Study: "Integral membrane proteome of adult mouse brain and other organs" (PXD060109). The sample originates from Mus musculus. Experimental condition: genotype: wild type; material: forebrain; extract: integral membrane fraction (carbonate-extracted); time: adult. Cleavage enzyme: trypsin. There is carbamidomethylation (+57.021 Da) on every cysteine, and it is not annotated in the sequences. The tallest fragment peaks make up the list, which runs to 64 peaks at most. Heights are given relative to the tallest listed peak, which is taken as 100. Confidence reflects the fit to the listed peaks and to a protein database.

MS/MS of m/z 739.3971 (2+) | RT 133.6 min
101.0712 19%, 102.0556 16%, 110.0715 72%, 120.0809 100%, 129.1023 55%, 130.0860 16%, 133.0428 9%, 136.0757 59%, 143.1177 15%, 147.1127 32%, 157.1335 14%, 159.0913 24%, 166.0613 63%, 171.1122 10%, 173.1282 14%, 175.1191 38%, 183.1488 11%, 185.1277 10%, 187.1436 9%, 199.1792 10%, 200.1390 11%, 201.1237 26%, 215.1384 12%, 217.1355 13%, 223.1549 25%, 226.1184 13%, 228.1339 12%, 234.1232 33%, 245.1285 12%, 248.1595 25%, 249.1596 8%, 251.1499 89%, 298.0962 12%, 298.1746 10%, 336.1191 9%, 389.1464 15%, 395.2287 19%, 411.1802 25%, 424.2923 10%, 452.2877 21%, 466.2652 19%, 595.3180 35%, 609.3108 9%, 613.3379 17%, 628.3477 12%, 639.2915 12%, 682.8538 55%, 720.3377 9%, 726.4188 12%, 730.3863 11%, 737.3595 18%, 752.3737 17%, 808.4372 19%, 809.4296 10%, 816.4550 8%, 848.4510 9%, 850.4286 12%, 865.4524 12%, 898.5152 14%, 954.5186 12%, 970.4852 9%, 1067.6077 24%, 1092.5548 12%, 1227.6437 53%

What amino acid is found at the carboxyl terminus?
Lysine, i.e. K.

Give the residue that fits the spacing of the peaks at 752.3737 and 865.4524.
The two peaks differ by 113.0787; this matches leucine or isoleucine (L/I), residue mass 113.0841.

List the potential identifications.
IHCLDILFAFTK
Probability correct: 0.99

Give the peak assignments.
110.0715 (immonium H); 120.0809 (immonium F); 129.1023 (y1-18); 130.0860 (y1-17); 133.0428 (immonium C(cam)); 147.1127 (y1); 223.1549 (a2); 248.1595 (y2); 251.1499 (b2); 298.0962 (int. HC); 389.1464 (int. CLD); 395.2287 (y3); 411.1802 (b3); 466.2652 (y4); 595.3180 (y5-18); 613.3379 (y5); 639.2915 (b5); 682.8538 (y11^2+); 726.4188 (y6); 730.3863 (p-18^2+); 752.3737 (b6); 865.4524 (b7); 1067.6077 (y9); 1227.6437 (y10)

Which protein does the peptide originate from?
Sodium channel protein type 10 subunit alpha (Scn10a, Q6QIY3), residues 1799 to 1810 (other genes whose proteins hold it: 5).

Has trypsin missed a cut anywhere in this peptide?
The peptide contains none.

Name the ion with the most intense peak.
Assignment for m/z 120.0809: immonium F, i.e. the immonium ion of phenylalanine.